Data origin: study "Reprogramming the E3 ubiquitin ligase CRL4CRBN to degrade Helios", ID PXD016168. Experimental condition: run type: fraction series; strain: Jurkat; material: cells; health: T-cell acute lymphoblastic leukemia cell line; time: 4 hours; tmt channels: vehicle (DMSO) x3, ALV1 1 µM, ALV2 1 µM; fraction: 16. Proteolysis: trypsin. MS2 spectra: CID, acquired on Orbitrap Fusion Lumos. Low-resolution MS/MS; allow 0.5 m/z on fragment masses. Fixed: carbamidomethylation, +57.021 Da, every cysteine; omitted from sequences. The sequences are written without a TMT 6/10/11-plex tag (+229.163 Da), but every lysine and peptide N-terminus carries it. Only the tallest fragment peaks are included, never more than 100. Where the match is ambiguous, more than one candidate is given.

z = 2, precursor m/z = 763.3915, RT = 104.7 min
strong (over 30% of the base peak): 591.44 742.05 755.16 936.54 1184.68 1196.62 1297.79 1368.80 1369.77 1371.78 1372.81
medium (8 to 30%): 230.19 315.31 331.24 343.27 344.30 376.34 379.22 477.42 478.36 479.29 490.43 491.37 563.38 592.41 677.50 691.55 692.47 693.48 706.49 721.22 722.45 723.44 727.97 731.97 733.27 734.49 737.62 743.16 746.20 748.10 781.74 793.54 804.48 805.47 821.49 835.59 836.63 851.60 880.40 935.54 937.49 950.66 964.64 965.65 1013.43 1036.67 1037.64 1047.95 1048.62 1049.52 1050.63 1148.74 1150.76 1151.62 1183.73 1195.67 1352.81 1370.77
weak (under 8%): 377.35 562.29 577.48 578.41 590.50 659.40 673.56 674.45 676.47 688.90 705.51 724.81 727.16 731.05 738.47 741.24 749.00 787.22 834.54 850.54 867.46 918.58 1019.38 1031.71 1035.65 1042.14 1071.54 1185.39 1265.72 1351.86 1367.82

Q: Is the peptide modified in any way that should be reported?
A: None to report.

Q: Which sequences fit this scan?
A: TFIMQNWNSR
Confidence in the match: firm, 99%
Lower-ranked matches: nothing close

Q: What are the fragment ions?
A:
* 376.34 = y3
* 562.29 = y4
* 676.47 = y5
* 804.48 = y6
* 935.54 = y7
* 1048.62 = y8
* 1195.67 = y9
* 331.24 = b1
* 478.36 = b2
* 591.44 = b3
* 722.45 = b4
* 850.54 = b5
* 964.64 = b6
* 1150.76 = b7
* 1351.86 = b9
* 659.40 = y5-NH3
* 918.58 = y7-NH3
* 1031.71 = y8-NH3
* 705.51 = b4-NH3
* 563.38 = a3
* 377.35 = y3 M+1

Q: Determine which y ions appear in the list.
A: y3, y4, y5, y6, y7, y8 and y9.

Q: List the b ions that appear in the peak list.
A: b1, b2, b3, b4, b5, b6, b7 and b9.